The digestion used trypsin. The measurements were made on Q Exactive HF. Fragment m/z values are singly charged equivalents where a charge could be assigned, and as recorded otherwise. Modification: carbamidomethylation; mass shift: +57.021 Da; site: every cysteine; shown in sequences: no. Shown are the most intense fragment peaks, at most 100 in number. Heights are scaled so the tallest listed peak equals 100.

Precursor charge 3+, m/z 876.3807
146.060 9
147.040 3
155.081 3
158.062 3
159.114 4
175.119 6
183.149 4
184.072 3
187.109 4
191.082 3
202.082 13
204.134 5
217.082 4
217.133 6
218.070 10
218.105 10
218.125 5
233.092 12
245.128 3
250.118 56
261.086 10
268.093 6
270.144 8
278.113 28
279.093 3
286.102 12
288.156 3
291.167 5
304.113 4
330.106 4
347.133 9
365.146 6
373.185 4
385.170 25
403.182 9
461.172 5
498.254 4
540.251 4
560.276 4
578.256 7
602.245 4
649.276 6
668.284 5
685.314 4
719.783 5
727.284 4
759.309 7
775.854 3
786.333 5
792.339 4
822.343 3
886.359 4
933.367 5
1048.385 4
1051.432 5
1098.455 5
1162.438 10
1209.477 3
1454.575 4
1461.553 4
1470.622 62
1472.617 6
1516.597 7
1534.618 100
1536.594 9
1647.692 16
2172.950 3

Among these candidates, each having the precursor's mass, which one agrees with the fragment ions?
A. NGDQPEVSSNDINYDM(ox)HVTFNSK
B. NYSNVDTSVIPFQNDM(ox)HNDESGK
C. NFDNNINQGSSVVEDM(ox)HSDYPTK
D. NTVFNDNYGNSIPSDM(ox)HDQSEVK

Option B, NYSNVDTSVIPFQNDM(ox)HNDESGK. Ion types: b and y; matched: 0 for A, 12 for B, 0 for C and 0 for D.

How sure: confident
Ion assignments:
y13: 1534.618
y13-CH4SO: 1470.622
a2: 250.118
b2: 278.113
y14: 1647.692
internal-SN: 202.082
internal-DTS-H2O: 286.102
b2-NH3: 261.086
y10: 1162.438
b3-H2O: 347.133
y4-NH3: 403.182
internal-TSV-H2O: 270.144
b5: 578.256
y13-H2O: 1516.597
y13-NH3++: 759.309
y6: 649.276
internal-PF-CO: 217.133
b3: 365.146
y8: 933.367
y3: 291.167
y2: 204.134
y7: 786.333
b4-H2O: 461.172
internal-PFQ: 373.185
internal-DT: 217.082
y9: 1048.385
internal-DTS: 304.113
y2-NH3: 187.109
internal-TSV: 288.156
internal-SN-H2O: 184.072
internal-PF: 245.128